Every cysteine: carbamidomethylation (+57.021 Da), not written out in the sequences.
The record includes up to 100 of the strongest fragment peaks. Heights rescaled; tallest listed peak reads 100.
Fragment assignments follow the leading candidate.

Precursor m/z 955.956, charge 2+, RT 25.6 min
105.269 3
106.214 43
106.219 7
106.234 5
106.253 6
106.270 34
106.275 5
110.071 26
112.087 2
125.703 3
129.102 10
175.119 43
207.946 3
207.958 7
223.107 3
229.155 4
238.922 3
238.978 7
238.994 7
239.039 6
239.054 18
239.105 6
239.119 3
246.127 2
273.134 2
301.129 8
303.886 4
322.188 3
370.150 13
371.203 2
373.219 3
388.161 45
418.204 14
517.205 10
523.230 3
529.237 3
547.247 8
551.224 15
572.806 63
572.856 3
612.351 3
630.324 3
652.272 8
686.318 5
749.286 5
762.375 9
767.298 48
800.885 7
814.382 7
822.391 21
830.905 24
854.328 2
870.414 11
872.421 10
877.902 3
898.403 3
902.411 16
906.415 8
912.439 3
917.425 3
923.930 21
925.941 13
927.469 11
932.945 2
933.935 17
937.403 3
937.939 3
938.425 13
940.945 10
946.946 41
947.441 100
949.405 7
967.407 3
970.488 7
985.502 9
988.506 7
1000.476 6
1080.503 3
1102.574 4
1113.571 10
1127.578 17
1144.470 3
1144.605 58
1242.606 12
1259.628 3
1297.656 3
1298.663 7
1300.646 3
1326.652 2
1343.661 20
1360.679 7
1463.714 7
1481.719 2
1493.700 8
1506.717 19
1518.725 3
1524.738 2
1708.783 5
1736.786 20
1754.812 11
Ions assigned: y1 = 175.119, y3 = 418.204, y4 = 547.247, y9 = 1144.605, y9^2 = 572.806, y10 = 1259.628, y10^2 = 630.324, y11 = 1360.679, y12^2 = 762.375, y13^2 = 830.905, y14^2 = 912.439, b3 = 388.161, b4 = 551.224, b5 = 652.272, b6 = 767.298, b7 = 854.328, b8 = 967.407, b9 = 1080.503, b12 = 1493.700, b14 = 1736.786, y4-18 = 529.237, y5-17 = 686.318, y6-17 = 814.382, y7-17 = 927.469, y9-17 = 1127.578, y10-17 = 1242.606, y11-17 = 1343.661, y12-17 = 1506.717, y13-17^2 = 822.391, b3-18 = 370.150, b6-18 = 749.286, b8-18 = 949.405, a2 = 223.107, a4 = 523.230, a14 = 1708.783, p-18^2 = 946.946, p-17^2 = 947.441, YH-28 internal = 273.134, YH internal = 301.129, HYTD internal = 517.205, imm. H = 110.071, imm. R-17 = 112.087
Best candidate: SYHYTDSLLQRENER [very strong]
Modified residues: none
Chemical formula: C81H123N25O29
Matched intensity: 63%
Protein match: Synemin (SYNM, O15061)
Protein positions: 341-355
Taxon: Homo sapiens
Order not shown by the fragments: Q10-R11, N13-E14

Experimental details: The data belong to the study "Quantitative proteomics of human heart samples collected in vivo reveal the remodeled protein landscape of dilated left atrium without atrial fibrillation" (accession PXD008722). Derived from Homo sapiens. Sample details: material: right atrium biopsy; clinical group: mitral valve regurgitation; fraction: 7. The protease used was trypsin. Acquisition details: instrument Q Exactive, fragmentation HCD.